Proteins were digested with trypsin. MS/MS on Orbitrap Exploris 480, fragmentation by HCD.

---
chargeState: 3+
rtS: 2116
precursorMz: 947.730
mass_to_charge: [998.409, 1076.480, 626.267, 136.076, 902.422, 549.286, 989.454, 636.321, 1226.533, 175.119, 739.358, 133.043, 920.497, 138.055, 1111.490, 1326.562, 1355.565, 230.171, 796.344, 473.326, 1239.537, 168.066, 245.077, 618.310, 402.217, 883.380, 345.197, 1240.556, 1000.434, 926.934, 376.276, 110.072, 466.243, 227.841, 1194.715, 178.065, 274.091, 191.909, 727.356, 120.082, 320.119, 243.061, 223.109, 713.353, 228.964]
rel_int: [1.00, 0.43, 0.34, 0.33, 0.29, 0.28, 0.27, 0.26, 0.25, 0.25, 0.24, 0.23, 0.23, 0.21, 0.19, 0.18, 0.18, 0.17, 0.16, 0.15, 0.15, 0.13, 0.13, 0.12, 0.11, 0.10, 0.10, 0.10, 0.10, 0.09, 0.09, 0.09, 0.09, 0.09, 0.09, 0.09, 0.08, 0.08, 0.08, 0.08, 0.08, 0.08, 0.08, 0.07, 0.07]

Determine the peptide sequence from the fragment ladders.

The 3+ precursor ion, m/z 947.730, has neutral mass 2840.168 Da.

Here is the y series, read from the C-terminus and starting from water plus a proton (19.018):
y1 175.119: +156.101 = R
y3 466.243: +291.124 = possibly Q + Y
y4 626.267: +160.024 = C(+57.02)
y5 739.358: +113.091 = L/I
y6 902.422: +163.064 = Y
y7 989.454: +87.032 = S
y8 1076.480: +87.026 = S
y9 1239.537: +163.057 = Y
y10 1326.562: +87.025 = S
Between the last y ion and the whole peptide (MH+): 1514.61 = residues left unassigned

b series, read from the N-terminus, beginning at a proton (1.007):
b1 345.197: +344.190 = D with the terminal +229.16
b2 402.217: +57.020 = G
b3 549.286: +147.069 = F
b4 636.321: +87.035 = S
b5 796.344: +160.023 = C(+57.02)
b6 883.380: +87.036 = S
b7 998.409: +115.029 = D
b8 1111.490: +113.081 = L/I
b9 1226.533: +115.043 = D
b10 1355.565: +129.032 = E

Between the cleavages of b 1355.565 and y 1326.562, by the precursor mass: 160.06 = C(+57.02)

These singly charged ions give only part of the sequence: [+229.1629]-DGFSC[+57.0215]SDLDEC[+57.0215]SYSSYLC[+57.0215]{291.124}R. I and L are not distinguished.

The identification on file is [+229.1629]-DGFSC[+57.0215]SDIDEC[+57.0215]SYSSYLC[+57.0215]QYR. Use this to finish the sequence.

291.124 Da is QY, whose residues add up to 291.122.
Whole peptide: calculated 2840.157 Da, measured 2840.168.

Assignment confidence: high
Peak labels:
| m/z | ion |
|---|---|
| 120.08 | imm. F |
| 133.04 | imm. C(cam) |
| 136.08 | imm. Y |
| 175.12 | y1 |
| 230.17 | intact tag |
| 245.08 | internal DE |
| 345.20 | b1 |
| 402.22 | b2 |
| 466.24 | y3 |
| 549.29 | b3 |
| 618.31 | b4-H2O |
| 626.27 | y4 |
| 636.32 | b4 |
| 739.36 | y5 |
| 796.34 | b5 |
| 883.38 | b6 |
| 902.42 | y6 |
| 989.45 | y7 |
| 998.41 | b7 |
| 1076.48 | y8 |
| 1111.49 | b8 |
| 1226.53 | b9 |
| 1239.54 | y9 |
| 1326.56 | y10 |
| 1355.57 | b10 |